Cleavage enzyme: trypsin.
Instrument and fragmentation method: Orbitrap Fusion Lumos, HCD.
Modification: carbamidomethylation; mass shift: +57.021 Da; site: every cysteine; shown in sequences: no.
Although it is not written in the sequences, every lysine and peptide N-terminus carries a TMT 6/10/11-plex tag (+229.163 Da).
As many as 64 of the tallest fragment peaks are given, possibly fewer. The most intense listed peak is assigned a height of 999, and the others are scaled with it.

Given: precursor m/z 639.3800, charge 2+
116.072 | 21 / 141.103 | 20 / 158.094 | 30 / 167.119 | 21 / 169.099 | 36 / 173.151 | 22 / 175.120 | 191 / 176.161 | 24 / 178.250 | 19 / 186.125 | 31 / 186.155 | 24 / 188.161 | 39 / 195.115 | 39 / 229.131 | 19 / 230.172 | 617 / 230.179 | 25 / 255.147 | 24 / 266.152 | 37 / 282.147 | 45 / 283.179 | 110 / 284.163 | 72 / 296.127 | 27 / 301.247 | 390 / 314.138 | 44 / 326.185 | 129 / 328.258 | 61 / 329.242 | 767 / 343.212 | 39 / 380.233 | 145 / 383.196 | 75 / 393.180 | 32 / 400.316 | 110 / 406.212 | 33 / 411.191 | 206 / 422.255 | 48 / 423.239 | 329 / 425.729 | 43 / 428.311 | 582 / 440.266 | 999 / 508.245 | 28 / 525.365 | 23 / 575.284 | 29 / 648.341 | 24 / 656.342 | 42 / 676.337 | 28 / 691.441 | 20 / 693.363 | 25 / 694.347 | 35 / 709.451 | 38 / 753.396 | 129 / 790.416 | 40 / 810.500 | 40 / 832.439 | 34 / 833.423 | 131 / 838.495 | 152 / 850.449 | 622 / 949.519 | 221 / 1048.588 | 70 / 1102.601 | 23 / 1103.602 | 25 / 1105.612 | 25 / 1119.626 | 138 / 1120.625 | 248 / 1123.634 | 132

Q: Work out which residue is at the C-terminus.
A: Arginine, symbol R.

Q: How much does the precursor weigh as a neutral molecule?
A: 1276.745 Da, which is the difference m/z − 1.00728 multiplied by 2.

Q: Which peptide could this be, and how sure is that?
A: VVPPSEPPAR (99%)

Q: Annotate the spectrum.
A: y1 = 175.120 | y3 = 343.212 | y4 = 440.266 | y6 = 656.342 | y7 = 753.396 | y8 = 850.449 | y8^2 = 425.729 | y9 = 949.519 | b1 = 329.242 | b2 = 428.311 | b3 = 525.365 | b5 = 709.451 | b6 = 838.495 | y1-NH3 = 158.094 | y2-NH3 = 229.131 | y3-NH3 = 326.185 | y4-H2O = 422.255 | y4-NH3 = 423.239 | y8-H2O = 832.439 | y8-NH3 = 833.423 | b5-H2O = 691.441 | a1 = 301.247 | a2 = 400.316 | a6 = 810.500 | int. PA-CO = 141.103 | int. PP-CO = 167.119 | int. PA = 169.099 | int. PP = 195.115 | int. PPA = 266.152 | int. PPS = 282.147 | int. PSE-H2O = 296.127 | int. PSE = 314.138 | int. PPSE = 411.191 | int. PPSEP = 508.245 | cleaved tag = 230.172